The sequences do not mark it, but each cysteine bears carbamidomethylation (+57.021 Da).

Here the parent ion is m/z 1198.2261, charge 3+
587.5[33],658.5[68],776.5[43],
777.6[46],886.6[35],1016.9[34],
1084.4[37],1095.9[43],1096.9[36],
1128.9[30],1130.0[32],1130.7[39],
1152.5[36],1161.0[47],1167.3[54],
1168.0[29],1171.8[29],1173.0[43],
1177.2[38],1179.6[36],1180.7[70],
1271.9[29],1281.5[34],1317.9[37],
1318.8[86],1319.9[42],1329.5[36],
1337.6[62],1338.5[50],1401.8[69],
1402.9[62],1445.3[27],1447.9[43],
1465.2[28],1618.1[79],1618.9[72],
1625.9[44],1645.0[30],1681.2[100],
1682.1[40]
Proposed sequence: M(ox)SDLLQDVNQQ(deam)LDQTANTLESTDQ(deam)DIANQIRG
Conf.: outside chance
Other possibilities: M(ox)SDLLQDVNQ(deam)QLDQTANTLESTDQ(deam)DIANQIRG [outside chance]; M(ox)SDLLQDVN(deam)QQLDQTANTLESTDQ(deam)DIANQIRG [outside chance]; M(ox)SDLLQ(deam)DVNQQLDQTANTLESTDQ(deam)DIANQIRG [outside chance]
Neutral mass: 3591.656 Da
Peak assignments (top candidate): y5 (587.5), y6 (658.5), y8 (886.6), y10 (1130.7), b21-H2O^2 (1173.0), y23^2 (1281.5), y12 (1318.8), y12+i (1319.9), y26^2 (1445.3), y13 (1447.9)

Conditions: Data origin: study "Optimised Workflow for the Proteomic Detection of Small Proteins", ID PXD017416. Species sampled: Bacillus subtilis subsp. subtilis str. 168. Sample conditions: strain: 168 trp+; material: cells (intracellular proteins); extract: Lys-C digest; method: LTQ Orbitrap Elite, CID. Peptide fragmentation: CID. Expect fragment mass errors of up to 0.5 m/z.